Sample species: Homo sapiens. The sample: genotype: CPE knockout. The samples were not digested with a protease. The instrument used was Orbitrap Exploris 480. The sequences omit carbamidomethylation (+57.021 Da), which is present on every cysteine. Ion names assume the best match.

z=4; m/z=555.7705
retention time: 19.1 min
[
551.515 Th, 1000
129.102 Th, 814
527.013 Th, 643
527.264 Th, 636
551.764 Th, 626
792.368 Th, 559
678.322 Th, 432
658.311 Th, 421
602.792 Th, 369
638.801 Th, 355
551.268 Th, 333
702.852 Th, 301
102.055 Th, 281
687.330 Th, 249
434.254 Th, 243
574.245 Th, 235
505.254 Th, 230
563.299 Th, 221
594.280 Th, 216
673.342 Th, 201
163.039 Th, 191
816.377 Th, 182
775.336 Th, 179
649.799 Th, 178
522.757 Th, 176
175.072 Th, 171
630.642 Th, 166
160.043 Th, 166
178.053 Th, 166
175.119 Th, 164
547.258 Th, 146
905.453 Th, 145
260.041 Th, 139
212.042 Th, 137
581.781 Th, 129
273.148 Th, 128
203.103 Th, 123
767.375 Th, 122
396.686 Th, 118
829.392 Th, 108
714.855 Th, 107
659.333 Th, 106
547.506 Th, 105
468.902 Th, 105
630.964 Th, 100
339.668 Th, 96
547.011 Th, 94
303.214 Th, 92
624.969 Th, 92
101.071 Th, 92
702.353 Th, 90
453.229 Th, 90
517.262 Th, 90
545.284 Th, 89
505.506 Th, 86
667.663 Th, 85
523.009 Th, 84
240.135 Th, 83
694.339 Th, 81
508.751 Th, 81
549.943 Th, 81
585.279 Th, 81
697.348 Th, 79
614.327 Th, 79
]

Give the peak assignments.
101.07	imm. Q
102.06	imm. E
175.07	a2
175.12	y1
273.15	y4-H2O++
303.21	y2
339.67	y5++
396.69	y6++
434.25	y3
453.23	y7++
468.90	y11+++
505.25	y16++++
505.51	y16++++ M+1
508.75	y8-NH3++
517.26	y8++
527.01	y17++++
527.26	y17++++ M+1
545.28	y4-H2O
551.27	precursor-H2O++++
551.52	precursor-NH3++++
551.76	precursor-NH3++++ M+1
563.30	y4
574.25	b5
581.78	y9++
585.28	b10-H2O++
594.28	b10++
630.64	y15+++
638.80	y10++
649.80	b11-NH3++
658.31	b11++
659.33	a6
673.34	y16+++
678.32	y5
687.33	b6
694.34	y11-NH3++
702.35	y17+++
702.85	y11++
714.86	b12++
767.38	y12++
775.34	y6-NH3
792.37	y6
816.38	b7
829.39	b14++
905.45	y7

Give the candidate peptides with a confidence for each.
DSKENIEKNEQINDEMKR
Match confidence: 99%